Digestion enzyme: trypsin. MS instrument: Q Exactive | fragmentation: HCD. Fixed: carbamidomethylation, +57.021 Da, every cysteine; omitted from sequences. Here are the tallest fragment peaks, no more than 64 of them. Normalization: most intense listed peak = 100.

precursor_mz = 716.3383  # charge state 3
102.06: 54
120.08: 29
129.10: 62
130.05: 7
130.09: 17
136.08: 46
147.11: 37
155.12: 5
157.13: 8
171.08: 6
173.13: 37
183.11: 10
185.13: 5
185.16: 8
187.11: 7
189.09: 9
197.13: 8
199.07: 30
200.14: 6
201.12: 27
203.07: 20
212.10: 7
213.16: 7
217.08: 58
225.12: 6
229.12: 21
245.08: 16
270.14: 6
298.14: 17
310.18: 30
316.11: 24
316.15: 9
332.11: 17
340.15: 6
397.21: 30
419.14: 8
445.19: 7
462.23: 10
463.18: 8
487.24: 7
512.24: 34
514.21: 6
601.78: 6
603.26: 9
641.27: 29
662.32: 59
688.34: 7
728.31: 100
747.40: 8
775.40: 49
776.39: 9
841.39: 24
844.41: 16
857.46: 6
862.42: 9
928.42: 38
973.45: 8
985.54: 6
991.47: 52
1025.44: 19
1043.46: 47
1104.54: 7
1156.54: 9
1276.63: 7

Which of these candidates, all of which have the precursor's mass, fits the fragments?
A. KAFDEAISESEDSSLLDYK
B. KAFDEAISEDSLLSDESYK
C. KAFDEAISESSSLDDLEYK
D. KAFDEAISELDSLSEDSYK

D, peptide KAFDEAISELDSLSEDSYK. Looking at matched b and y ions, we get 9 for A, 13 for B, 9 for C and 17 for D.

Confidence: confident
Interpreted peaks:
mz,ion
728.31,y6
129.10,y1-H2O
662.32,b6
217.08,internal SE
102.06,imm E
991.47,b9
775.40,b7
1043.46,y9
136.08,imm Y
928.42,y8
173.13,internal IS-CO
147.11,y1
512.24,y4
199.07,internal SE-H2O
397.21,y3
310.18,y2
641.27,y5
120.08,imm F
201.12,internal IS
841.39,y7
316.11,internal DEA
229.12,internal LD
203.07,internal DS
1025.44,y9-H2O
130.09,y1-NH3
298.14,internal LDS-H2O
332.11,internal SED
844.41,b8-H2O
245.08,internal DE
183.11,b2-NH3
462.23,b4
316.15,internal LDS
862.42,b8
189.09,internal SE-CO
1156.54,y10
747.40,a7
973.45,b9-H2O
419.14,internal SEDS
157.13,internal AI-CO
445.19,internal SELD
1104.54,b10
487.24,b9-H2O++
200.14,b2
601.78,b11-NH3++
185.13,internal AI